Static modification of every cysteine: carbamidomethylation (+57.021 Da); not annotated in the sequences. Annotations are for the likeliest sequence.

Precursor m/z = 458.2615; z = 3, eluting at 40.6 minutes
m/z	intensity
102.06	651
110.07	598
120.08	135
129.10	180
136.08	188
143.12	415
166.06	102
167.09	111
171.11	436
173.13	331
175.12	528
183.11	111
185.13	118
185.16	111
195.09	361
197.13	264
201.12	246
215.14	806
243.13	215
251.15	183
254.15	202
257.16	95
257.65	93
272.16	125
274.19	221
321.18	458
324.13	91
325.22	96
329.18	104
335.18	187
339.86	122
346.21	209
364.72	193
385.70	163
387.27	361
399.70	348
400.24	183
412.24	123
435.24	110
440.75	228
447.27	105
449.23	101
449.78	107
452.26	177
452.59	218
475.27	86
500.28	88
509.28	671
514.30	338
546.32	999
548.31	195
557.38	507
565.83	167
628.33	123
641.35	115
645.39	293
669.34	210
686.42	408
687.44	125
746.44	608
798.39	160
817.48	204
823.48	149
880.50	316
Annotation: a1 102.06; immonium H 110.07; internal-VA-CO 143.12; internal-HG-CO 167.09; internal-VA 171.11; y1 175.12; internal-AL 185.13; internal-HG 195.09; a2 215.14; b2 243.13; internal-LH 251.15; y2-NH3 257.16; y2 274.19; internal-GHE 324.13; b6-H2O++ 335.18; y9+++ 339.86; y3 387.27; b7-H2O++ 399.70; y7++ 412.24; y8++ 440.75; b8-H2O++ 449.23; parent-H2O+++ 452.26; parent-NH3+++ 452.59; b4-H2O 475.27; y9-H2O++ 500.28; y9++ 509.28; y5 557.38; y10++ 565.83; b6-H2O 669.34; y6 686.42; b7-H2O 798.39; y7 823.48; y8 880.50
Hits:
1) ELLHGHEVALVR 0.99
Formula: C61H101N19O17
Monoisotopic mass: 1371.7623 Da
Mass error: +0.3 ppm
Matched intensity: 58%
Source protein: Ribosomal protein L13a (GL50803_0011247, A8BU75)
Order taken from the database: E1-L2, V8-A9

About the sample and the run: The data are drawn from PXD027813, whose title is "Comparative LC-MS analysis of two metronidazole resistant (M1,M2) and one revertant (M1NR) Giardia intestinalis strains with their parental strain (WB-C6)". Source organism: Giardia lamblia ATCC 50803. Experimental condition: material: trophozoite cells; medium: TYI-S-33; strain: WB-C6; genotype: parental, metronidazole sensitive. Peptides were generated by digestion with trypsin. Measured on Q Exactive Plus (HCD).